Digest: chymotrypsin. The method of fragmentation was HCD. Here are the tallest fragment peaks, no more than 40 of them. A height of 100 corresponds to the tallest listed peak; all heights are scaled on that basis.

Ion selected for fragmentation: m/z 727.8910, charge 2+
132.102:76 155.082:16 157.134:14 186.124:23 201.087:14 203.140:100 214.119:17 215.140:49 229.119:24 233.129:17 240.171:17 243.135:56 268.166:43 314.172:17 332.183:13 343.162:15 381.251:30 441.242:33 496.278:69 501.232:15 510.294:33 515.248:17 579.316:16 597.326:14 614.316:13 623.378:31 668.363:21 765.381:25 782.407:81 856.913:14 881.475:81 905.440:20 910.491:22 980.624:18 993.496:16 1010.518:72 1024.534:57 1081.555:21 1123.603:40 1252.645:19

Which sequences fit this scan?
LEPGILDTANVEAL, 99%

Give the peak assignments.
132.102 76 y_1
155.082 16 none
157.134 14 none
186.124 23 none
201.087 14 none
203.140 100 y_2
214.119 17 none
215.140 49 a_2
229.119 24 none
233.129 17 none
240.171 17 none
243.135 56 b_2
268.166 43 PGI internal
314.172 17 y_3-H2O
332.183 13 y_3
343.162 15 NVE internal
381.251 30 PGIL internal
441.242 33 none
496.278 69 PGILD internal
501.232 15 none
510.294 33 b_5
515.248 17 none
579.316 16 none
597.326 14 PGILDT internal
614.316 13 none
623.378 31 b_6
668.363 21 none
765.381 25 none
782.407 81 none
856.913 14 none
881.475 81 none
905.440 20 none
910.491 22 b_9
980.624 18 none
993.496 16 none
1010.518 72 none
1024.534 57 b_10
1081.555 21 none
1123.603 40 b_11
1252.645 19 b_12

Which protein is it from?
Vasorin (VASN, Q6EMK4), residues 184 to 197.

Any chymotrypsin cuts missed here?
It contains 2, located after L1 and L6.

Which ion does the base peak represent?
The signal at m/z 203.140 is annotated y_2: the last 2 residues (AL), charge 1+.